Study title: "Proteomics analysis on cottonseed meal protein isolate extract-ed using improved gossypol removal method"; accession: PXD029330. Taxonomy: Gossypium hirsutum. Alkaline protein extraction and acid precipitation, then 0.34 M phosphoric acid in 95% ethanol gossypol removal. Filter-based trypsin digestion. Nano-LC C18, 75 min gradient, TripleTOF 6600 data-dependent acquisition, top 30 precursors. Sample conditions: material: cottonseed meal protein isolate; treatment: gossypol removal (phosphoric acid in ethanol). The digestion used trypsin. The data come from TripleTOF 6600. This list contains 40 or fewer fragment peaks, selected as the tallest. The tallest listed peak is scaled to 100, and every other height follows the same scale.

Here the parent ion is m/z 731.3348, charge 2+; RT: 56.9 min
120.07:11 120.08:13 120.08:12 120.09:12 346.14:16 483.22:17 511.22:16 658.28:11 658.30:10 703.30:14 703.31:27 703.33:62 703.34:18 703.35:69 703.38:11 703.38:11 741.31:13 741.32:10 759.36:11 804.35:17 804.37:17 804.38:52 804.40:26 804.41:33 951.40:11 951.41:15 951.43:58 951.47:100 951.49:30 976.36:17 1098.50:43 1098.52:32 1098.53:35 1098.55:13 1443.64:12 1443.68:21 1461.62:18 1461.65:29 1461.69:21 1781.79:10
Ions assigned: y6 at 703.34; y7 +T at 804.38; y8 +F at 951.47; y9 +F at 1098.52; b4 at 511.22; b5 +F at 658.30; b3-H2O at 346.14; b6-H2O at 741.32; imm F at 120.08
Proposed sequence: N(deam)TFFFTPSQSER
Est. probability: 80%
Close rivals: something else (prob. 20%)
Precursor neutral mass: 1460.655 Da